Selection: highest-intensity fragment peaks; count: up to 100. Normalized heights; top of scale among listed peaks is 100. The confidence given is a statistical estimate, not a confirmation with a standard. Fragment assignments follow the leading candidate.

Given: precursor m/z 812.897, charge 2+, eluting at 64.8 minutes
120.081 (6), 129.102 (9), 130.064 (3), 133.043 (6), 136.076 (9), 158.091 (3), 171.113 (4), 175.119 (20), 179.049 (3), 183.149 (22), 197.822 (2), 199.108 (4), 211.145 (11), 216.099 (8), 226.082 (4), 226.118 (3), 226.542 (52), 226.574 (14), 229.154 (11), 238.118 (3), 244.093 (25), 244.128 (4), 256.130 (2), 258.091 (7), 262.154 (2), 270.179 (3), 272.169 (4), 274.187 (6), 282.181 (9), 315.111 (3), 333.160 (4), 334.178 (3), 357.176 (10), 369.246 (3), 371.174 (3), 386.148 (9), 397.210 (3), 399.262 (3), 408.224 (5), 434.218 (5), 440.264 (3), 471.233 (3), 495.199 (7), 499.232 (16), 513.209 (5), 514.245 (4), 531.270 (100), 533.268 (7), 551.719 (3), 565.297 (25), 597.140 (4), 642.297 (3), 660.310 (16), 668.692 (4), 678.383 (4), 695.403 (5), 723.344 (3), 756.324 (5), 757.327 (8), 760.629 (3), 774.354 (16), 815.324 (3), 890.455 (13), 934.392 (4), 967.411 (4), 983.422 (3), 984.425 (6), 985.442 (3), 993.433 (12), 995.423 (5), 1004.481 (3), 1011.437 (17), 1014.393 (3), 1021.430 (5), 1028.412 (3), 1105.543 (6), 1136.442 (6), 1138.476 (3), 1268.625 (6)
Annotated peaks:
120.081	Imm-F
129.102	y1-H2O
136.076	Imm-Y
216.099	a2
226.082	b2-H2O
244.093	b2
357.176	b3
397.210	y7^2+
565.297	y5
678.383	y6
890.455	y8
1105.543	y10
1268.625	y11
Rank 1: NEIYTNPDIPSSFK
Match probability: 99%
Intensity explained: 19%
Backbone bonds with an ion: 7 of 13
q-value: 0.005
Protein match: Peptide ABC transporter substrate-binding protein (CBS1_06675, A0ABX5QSF3)
Location: 126-139
Precursor neutral mass: 1623.779 Da
Residues whose order the peaks leave open: N1-E2, T5-N6, P10-K14

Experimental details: Sample source (organism): Fervidobacterium changbaicum. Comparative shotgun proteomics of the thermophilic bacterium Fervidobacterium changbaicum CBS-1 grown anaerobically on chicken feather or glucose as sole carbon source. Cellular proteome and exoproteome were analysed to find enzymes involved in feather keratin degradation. Sample conditions: strain: CBS-1; genome: CP026721. The proteins had been digested by trypsin. The instrument used was Orbitrap Exploris 480.